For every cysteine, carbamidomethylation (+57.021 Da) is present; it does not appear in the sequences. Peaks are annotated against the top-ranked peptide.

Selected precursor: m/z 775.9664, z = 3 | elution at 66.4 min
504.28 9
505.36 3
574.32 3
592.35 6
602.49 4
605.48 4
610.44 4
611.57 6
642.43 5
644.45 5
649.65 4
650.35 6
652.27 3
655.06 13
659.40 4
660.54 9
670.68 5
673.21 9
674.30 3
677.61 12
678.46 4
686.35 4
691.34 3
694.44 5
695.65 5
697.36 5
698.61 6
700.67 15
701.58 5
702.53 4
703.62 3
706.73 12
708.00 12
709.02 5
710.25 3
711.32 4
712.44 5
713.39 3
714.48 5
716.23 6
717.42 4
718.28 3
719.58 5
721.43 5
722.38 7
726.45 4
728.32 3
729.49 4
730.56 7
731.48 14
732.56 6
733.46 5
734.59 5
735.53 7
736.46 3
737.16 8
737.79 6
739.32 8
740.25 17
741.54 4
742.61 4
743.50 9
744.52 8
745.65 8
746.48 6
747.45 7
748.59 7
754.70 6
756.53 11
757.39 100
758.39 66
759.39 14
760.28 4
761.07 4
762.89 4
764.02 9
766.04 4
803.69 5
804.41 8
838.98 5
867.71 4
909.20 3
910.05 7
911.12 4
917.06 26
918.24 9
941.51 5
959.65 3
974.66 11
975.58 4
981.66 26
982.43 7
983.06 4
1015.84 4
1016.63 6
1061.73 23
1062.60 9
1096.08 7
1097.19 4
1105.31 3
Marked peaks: no assignments
Sequence: unassigned
Neutral mass: 2324.877 Da

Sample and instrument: The sample is from Homo sapiens. The sample: material: carotid atherosclerotic plaque tissue; clinical group: carotid atherosclerosis; method: SDS-PAGE in-gel tryptic digest, label-free LC-MS/MS; fraction: gel band 9. The proteins had been digested by trypsin. Fragmentation used: CID. Fragment m/z values are accurate only to about 0.5.